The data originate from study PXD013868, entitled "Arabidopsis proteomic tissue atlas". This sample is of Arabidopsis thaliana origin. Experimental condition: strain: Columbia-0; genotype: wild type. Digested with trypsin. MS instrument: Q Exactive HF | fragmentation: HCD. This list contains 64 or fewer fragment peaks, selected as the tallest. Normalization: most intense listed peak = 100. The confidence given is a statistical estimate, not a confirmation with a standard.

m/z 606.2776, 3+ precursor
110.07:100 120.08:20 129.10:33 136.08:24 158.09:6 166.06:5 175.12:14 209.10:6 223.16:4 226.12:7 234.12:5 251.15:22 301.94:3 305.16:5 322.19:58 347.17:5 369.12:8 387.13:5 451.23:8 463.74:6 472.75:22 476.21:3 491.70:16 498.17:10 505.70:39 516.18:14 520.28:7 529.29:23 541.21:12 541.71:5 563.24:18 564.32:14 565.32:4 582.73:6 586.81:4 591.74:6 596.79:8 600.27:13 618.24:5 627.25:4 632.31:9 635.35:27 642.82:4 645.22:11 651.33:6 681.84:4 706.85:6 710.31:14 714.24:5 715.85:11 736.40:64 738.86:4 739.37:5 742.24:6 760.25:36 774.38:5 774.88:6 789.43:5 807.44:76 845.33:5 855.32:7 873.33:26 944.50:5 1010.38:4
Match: C[Pyro-carbamidomethyl]DKEEDLHATALEFR (70%)
Observed mass: 1815.811 Da
Identified fragments:
ion	m/z
imm(H)	110.07
imm(F)	120.08
y1-NH3	158.09
y1	175.12
internal HA	209.10
internal LH-CO	223.16
y3^2	226.12
internal LH	251.15
y2-NH3	305.16
y2	322.19
b3-H2O	369.12
b3	387.13
y3	451.23
y8-H2O^2	463.74
y8^2	472.75
b4-H2O	498.17
b8^2	505.70
b4	516.18
y9^2	529.29
b9^2	541.21
y4	564.32
b10-H2O^2	582.73
y10^2	586.81
b10^2	591.74
prec-H2O^3	600.27
b11^2	627.25
y5	635.35
b5	645.22
y11^2	651.33
y12-H2O^2	706.85
y12^2	715.85
y6	736.40
b6-H2O	742.24
b6	760.25
y7-H2O	789.43
y7	807.44
a7	845.33
b7-H2O	855.32
b7	873.33
y8	944.50
b8	1010.38